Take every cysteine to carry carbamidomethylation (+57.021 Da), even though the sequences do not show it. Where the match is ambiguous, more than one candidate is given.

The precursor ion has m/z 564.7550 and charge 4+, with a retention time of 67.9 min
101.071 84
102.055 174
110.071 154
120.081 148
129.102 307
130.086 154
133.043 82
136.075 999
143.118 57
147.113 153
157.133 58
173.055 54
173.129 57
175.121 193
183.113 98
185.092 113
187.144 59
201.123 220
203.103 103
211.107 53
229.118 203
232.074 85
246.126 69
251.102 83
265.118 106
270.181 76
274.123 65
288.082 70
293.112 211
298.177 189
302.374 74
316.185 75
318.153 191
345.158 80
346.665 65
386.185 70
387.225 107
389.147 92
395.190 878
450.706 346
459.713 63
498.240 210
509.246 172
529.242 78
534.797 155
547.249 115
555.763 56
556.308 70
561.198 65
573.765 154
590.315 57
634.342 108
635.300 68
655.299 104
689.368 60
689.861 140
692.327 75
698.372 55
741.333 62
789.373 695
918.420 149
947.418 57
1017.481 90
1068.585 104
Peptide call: TTLACLN[Deamidated]GDYEVEPGHGHER (40%); alternatively other (60%)
Assignments: 175.121 y1 | 498.240 y4 | 635.300 y5 | 318.153 y5++ | 692.327 y6 | 346.665 y6++ | 789.373 y7 | 395.190 y7++ | 918.420 y8 | 459.713 y8++ | 1017.481 y9 | 509.246 y9++ | 573.765 y10++ | 655.299 y11++ | 741.333 y13++ | 203.103 b2 | 316.185 b3 | 387.225 b4 | 547.249 b5 | 947.418 b9 | 386.185 y7-H2O++ | 450.706 y8-H2O++ | 185.092 b2-H2O | 298.177 b3-H2O | 529.242 b5-H2O | 173.055 int(N[Deamidated]G) | 201.123 int(LN[Deamidated]-CO) | 229.118 int(LN[Deamidated]) | 232.074 int(AC) | 246.126 int(CL-CO) | 265.118 int(YE-CO) | 274.123 int(CL) | 288.082 int(N[Deamidated]GD) | 293.112 int(YE) | 345.158 int(LAC) | 389.147 int(CLN[Deamidated]) | 102.055 imm(E) | 110.071 imm(H) | 133.043 imm(C(cam)) | 136.075 imm(Y)

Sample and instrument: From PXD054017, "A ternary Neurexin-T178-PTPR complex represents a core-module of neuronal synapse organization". The study covers Mus musculus and Rattus norvegicus. Conditions of this sample: material: brain membrane fraction; treatment: none (input membranes); method: Q Exactive HF-X, HCD top25. The proteins underwent trypsin digestion. Precursor fragmentation: HCD.